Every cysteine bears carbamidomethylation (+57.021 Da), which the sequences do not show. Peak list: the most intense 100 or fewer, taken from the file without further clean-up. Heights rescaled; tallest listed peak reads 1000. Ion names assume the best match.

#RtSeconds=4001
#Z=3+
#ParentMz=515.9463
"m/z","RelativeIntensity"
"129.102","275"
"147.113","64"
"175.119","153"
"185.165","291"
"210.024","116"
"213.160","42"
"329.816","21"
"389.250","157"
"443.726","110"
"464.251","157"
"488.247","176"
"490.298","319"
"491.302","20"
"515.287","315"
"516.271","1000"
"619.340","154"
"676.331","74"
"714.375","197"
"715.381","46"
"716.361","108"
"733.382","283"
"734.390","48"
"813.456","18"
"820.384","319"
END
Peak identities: 175.119 is y1+ +R, 389.250 is y3+ +TL, 490.298 is y4+ +T, 619.340 is y5+ +E, 733.382 is y6+ +N, 714.375 is b8+, 464.251 is b10++ +VN, 716.361 is y6-NH3+, 491.302 is y4+ iso1, 715.381 is b8+ iso1, 734.390 is y6+ iso1
Match: AKLEASGGVNETTLR (prob. 90%)
Calculated monoisotopic mass: 1544.8158 Da
Error: +0.8 ppm
Matched intensity: 37%
Backbone bonds with an ion: 6 of 14
Species: Pseudomonas putida
Neutral mass: 1544.817 Da
Stretches of unproven order: A1-G8, T13-L14

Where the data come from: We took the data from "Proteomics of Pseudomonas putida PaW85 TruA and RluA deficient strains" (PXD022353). The sample was prepared from Pseudomonas putida KT2440. Conditions of this sample: strain: PaW85 (KT2440 isogenic); material: whole cells; genotype: wild type; medium: M9 glucose + casamino acids; time: mid-log phase. Proteolysis was carried out with trypsin. Recorded on LTQ Orbitrap XL.